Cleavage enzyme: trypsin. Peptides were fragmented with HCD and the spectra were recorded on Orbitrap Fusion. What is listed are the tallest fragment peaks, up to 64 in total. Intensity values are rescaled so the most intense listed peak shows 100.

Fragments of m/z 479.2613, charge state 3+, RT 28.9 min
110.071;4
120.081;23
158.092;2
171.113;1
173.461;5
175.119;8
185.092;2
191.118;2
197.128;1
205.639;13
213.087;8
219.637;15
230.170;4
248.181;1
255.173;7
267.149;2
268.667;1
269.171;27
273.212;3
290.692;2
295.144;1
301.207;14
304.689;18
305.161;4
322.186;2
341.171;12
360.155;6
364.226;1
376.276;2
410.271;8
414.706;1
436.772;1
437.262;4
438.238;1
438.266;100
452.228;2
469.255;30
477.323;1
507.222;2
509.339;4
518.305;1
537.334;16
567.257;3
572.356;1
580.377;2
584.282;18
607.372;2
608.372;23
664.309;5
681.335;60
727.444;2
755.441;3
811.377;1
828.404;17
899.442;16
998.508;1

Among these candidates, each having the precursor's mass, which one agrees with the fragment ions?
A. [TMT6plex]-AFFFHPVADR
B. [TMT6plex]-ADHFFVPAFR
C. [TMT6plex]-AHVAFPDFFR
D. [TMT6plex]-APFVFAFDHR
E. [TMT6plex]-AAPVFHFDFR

Option C: [TMT6plex]-AHVAFPDFFR. Series b and y, matched ions: 2 for A, 3 for B, 18 for C, 2 for D and 4 for E.

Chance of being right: 0.99
Fragment ions: 175.119 y1 | 322.186 y2 | 469.255 y3 | 584.282 y4 | 681.335 y5 | 341.171 y5(2+) | 828.404 y6 | 414.706 y6(2+) | 899.442 y7 | 998.508 y8 | 301.207 b1 | 438.266 b2 | 219.637 b2(2+) | 537.334 b3 | 269.171 b3(2+) | 608.372 b4 | 304.689 b4(2+) | 755.441 b5 | 158.092 y1-17 | 305.161 y2-17 | 452.228 y3-17 | 567.257 y4-17 | 664.309 y5-17 | 811.377 y6-17 | 273.212 a1 | 410.271 a2 | 509.339 a3 | 580.377 a4 | 727.444 a5 | 171.113 int VA | 185.092 int PD-28 | 213.087 int PD | 267.149 int FF-28 | 295.144 int FF | 360.155 int FPD | 507.222 int FPDF | 110.071 imm. H | 120.081 imm. F | 230.170 cleaved tag